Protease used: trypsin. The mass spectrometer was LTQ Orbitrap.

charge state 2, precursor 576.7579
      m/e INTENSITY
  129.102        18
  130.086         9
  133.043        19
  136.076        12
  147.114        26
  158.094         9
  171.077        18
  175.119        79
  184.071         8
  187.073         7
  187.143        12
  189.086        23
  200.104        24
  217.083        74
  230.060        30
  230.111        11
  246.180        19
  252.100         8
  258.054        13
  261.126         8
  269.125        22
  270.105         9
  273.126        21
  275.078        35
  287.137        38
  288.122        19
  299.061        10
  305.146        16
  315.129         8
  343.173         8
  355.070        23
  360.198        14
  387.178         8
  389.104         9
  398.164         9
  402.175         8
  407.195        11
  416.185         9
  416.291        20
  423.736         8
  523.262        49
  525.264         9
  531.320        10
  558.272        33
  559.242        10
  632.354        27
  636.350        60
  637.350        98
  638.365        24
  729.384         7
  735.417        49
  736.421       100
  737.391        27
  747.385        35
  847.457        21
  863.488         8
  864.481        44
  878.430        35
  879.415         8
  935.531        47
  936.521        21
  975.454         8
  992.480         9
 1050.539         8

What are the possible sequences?
- C[Carbamidomethyl]NMDTDGLVK (very strong, 99%)

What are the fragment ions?
y7 747.385, b2 275.078, y8 878.430, y6 632.354, y1 147.114, y4 416.291, a1 133.043, y2 246.180, y1-H2O 129.102, b2-NH3 258.054, y5 531.320, y9 992.480, y1-NH3 130.086, y9-NH3 975.454, y7-H2O 729.384
Looks chimeric with: TDAQVLYNAR, charge 2, m/z 575.80; its peaks: y1 175.119, b2 217.083, b3 288.122, y3 360.198, y4 523.262, y5 636.350, y6 735.417